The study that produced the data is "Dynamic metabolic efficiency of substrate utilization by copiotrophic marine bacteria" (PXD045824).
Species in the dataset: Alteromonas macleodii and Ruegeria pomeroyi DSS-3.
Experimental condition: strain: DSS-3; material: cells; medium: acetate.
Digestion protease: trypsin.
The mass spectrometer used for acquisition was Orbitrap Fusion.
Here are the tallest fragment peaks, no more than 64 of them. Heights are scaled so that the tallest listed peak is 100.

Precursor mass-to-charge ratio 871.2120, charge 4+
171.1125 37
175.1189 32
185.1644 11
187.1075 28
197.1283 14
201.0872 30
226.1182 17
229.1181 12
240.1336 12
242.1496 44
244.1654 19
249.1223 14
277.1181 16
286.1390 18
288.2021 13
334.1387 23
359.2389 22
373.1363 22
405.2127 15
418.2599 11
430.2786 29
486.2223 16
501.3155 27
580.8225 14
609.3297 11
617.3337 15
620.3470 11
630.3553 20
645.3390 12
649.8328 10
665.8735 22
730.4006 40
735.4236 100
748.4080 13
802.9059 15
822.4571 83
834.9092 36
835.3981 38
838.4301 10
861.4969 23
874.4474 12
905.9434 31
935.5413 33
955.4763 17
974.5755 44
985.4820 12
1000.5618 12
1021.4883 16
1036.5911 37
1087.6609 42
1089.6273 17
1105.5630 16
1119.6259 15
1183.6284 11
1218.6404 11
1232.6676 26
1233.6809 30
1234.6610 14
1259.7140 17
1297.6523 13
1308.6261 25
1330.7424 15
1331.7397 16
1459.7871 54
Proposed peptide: AVALGAQHILLGDAEIVAAGGQENM(+15.99)TLSPHAAALR
Probability: 0.99
Error: +1.2 ppm | Intensity explained: 66% | Protein match: Acetyl-CoA acetyltransferase (phbA, Q5LXA8) | Position in protein: 94-128 | Observed mass: 3480.819 Da
Annotation: 171.1125 = b2 | 175.1189 = y1 | 201.0872 = int(AE) | 242.1496 = b3 | 286.1390 = int(LGD) | 288.2021 = y2 | 359.2389 = y3 | 373.1363 = int(GDAE) | 430.2786 = y4 | 501.3155 = y5 | 630.3553 = b13++ | 665.8735 = b14++ | 730.4006 = b15++ | 735.4236 = y7 | 748.4080 = b8 | 802.9059 = y16-CH4SO++ | 822.4571 = y8 | 834.9092 = y16++ | 861.4969 = b9 | 874.4474 = y26+++ | 905.9434 = y18++ | 935.5413 = y9 | 955.4763 = y19++ | 974.5755 = b10 | 1036.5911 = y10 | 1087.6609 = b11 | 1119.6259 = y11-CH4SO | 1183.6284 = y11 | 1259.7140 = b13 | 1297.6523 = y12 | 1330.7424 = b14 | 1331.7397 = b14 isotope | 1459.7871 = b15